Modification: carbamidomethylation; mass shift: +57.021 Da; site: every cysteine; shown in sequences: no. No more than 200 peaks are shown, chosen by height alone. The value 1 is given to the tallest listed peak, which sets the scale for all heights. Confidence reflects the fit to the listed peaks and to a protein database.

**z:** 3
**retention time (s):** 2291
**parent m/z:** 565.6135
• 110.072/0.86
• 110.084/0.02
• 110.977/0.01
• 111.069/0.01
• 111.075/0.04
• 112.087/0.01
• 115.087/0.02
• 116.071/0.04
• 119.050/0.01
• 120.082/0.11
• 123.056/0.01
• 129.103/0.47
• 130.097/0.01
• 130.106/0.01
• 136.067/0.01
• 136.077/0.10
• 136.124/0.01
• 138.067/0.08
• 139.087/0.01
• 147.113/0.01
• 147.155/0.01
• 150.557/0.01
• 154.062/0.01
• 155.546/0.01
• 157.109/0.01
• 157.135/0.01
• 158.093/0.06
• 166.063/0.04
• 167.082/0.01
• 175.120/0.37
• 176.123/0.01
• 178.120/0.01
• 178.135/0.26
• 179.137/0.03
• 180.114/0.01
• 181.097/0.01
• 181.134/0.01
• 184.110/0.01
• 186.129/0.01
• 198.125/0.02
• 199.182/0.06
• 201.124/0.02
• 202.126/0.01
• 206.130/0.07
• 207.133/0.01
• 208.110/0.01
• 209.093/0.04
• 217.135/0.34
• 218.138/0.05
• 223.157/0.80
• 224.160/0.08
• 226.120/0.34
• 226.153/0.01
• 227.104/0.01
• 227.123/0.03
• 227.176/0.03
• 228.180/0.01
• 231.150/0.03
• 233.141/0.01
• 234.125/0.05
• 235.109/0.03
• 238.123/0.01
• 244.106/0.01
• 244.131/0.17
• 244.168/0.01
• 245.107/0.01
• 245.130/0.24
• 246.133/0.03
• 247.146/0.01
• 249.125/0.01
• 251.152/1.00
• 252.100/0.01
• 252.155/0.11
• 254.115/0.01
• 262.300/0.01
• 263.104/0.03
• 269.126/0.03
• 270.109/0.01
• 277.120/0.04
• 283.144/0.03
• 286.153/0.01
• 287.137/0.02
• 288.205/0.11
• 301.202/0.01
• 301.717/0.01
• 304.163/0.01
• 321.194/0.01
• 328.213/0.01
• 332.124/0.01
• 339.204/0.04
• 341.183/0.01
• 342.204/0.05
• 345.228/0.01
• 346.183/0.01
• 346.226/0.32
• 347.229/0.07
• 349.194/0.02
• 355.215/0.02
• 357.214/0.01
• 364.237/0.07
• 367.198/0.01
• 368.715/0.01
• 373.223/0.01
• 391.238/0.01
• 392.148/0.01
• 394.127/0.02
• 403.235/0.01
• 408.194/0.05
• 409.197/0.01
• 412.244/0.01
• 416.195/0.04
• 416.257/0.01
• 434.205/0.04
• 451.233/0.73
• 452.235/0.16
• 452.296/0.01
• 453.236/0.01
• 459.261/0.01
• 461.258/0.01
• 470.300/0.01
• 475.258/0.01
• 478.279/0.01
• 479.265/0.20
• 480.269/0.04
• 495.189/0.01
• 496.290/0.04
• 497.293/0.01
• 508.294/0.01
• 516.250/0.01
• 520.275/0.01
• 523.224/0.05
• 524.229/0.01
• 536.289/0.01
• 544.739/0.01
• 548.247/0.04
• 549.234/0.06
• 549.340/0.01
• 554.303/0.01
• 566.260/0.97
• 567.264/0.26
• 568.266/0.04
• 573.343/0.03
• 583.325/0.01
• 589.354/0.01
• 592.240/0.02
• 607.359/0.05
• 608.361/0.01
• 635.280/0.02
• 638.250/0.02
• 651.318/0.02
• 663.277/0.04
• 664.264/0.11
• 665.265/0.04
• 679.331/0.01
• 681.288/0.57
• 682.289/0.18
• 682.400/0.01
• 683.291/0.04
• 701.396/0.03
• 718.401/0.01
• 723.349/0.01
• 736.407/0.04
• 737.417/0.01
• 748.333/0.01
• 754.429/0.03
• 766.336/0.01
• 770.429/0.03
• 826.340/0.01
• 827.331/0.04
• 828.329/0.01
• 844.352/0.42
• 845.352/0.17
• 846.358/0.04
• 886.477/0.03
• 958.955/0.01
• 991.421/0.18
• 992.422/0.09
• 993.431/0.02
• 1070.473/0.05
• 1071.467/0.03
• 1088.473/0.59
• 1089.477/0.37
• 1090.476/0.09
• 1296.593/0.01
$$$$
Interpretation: HLLDKPFYN[+0.9840]DFER, 0.99
PTMs: deamidation on N9 | Monoisotopic mass: 1693.8100 Da | Precursor mass error: +5.1 ppm | Explained intensity: 73% | Backbone bonds with an ion: 10 of 12 | Taxon: Homo sapiens
Fragment matches: {"110.07": "Imm-H", "112.09": "Imm-R-17", "120.08": "Imm-F", "136.08": "Imm-Y", "157.11": "y1-18", "158.09": "y1-17", "175.12": "y1", "176.12": "y1 isotope", "199.18": "internal LL-28", "217.14": "internal PF-28", "218.14": "internal PF-28 isotope", "223.16": "a2", "224.16": "a2 isotope", "226.12": "y3^2+", "227.18": "internal LL", "228.18": "internal LL isotope", "233.14": "b2-18", "235.11": "internal DF-28", "244.13": "internal DK", "245.13": "internal PF", "246.13": "internal PF isotope", "249.13": "internal FE-28", "251.15": "b2", "252.16": "b2 isotope", "263.10": "internal DF", "277.12": "internal FE", "286.15": "y2-18", "287.14": "y2-17", "304.16": "y2", "341.18": "internal DKP", "342.20": "internal LLD", "346.23": "b3-18", "347.23": "b3-18 isotope", "357.21": "internal LDK", "364.24": "b3", "373.22": "internal KPF", "392.15": "internal DFE", "394.13": "internal YN[+0.9840]D", "408.19": "internal PFY", "409.20": "internal PFY isotope", "434.21": "y3-17", "451.23": "y3", "452.24": "y3 isotope", "453.24": "y3 2nd isotope", "461.26": "b4-18", "470.30": "internal LLDK", "479.27": "b4", "480.27": "b4 isotope", "523.22": "internal PFYN[+0.9840]", "524.23": "internal PFYN[+0.9840] isotope", "536.29": "internal KPFY", "544.74": "y8^2+", "548.25": "y4-18", "549.23": "y4-17", "589.35": "b5-18", "607.36": "b5", "608.36": "b5 isotope", "638.25": "internal PFYN[+0.9840]D", "663.28": "y5-18", "664.26": "y5-17", "665.27": "y5-17 isotope", "681.29": "y5", "682.29": "y5 isotope", "683.29": "y5 2nd isotope", "826.34": "y6-18", "827.33": "y6-17", "828.33": "y6-17 isotope", "844.35": "y6", "845.35": "y6 isotope", "846.36": "y6 2nd isotope", "991.42": "y7", "992.42": "y7 isotope", "993.43": "y7 2nd isotope", "1070.47": "y8-18", "1071.47": "y8-18 isotope", "1088.47": "y8", "1089.48": "y8 isotope", "1090.48": "y8 2nd isotope"}

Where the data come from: Material from Homo sapiens was analysed. The proteins were cleaved with trypsin. Note that fragmentation was by HCD.